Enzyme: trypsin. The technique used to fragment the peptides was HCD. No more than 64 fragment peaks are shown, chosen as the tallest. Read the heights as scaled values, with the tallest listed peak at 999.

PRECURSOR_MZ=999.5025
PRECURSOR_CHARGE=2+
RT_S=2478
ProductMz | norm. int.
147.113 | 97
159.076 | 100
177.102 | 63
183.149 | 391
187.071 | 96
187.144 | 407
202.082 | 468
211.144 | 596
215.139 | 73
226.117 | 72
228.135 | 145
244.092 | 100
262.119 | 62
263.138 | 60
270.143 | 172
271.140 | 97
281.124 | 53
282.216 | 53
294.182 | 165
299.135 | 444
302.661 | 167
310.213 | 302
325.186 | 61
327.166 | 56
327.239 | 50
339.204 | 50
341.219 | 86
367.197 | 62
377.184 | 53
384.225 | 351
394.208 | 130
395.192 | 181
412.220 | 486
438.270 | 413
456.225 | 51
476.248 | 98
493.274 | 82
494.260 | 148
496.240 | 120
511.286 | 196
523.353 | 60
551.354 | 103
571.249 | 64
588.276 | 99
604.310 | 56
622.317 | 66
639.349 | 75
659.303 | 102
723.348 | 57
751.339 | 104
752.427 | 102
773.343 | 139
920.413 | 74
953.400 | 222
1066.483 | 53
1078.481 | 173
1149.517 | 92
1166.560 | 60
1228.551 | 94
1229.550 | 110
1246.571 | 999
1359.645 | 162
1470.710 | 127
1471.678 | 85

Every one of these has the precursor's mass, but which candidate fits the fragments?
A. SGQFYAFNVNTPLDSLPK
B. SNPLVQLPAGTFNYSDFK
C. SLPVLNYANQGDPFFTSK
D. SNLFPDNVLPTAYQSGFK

Choice B (SNPLVQLPAGTFNYSDFK).

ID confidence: secure, 99%
Peak annotations:
- y1, 147.113
- internal-GT, 159.076
- internal-PL-CO, 183.149
- b2, 202.082
- internal-PL, 211.144
- internal-PAG, 226.117
- internal-VQ, 228.135
- internal-FN, 262.119
- a3, 271.140
- b3-H2O, 281.124
- y2, 294.182
- b3, 299.135
- internal-PLV, 310.213
- internal-NPL, 325.186
- internal-PAGT, 327.166
- internal-QLP, 339.204
- internal-LVQ, 341.219
- internal-AGTF, 377.184
- a4, 384.225
- b4-H2O, 394.208
- b4-NH3, 395.192
- b4, 412.220
- internal-PLVQ, 438.270
- b5-H2O, 493.274
- b5-NH3, 494.260
- y4, 496.240
- b5, 511.286
- internal-PLVQL, 551.354
- internal-PAGTFN, 588.276
- b6-NH3, 622.317
- b6, 639.349
- y5, 659.303
- b7, 752.427
- y6, 773.343
- y7, 920.413
- y9, 1078.481
- y10, 1149.517
- y11-H2O, 1228.551
- y11-NH3, 1229.550
- y11, 1246.571
- y12, 1359.645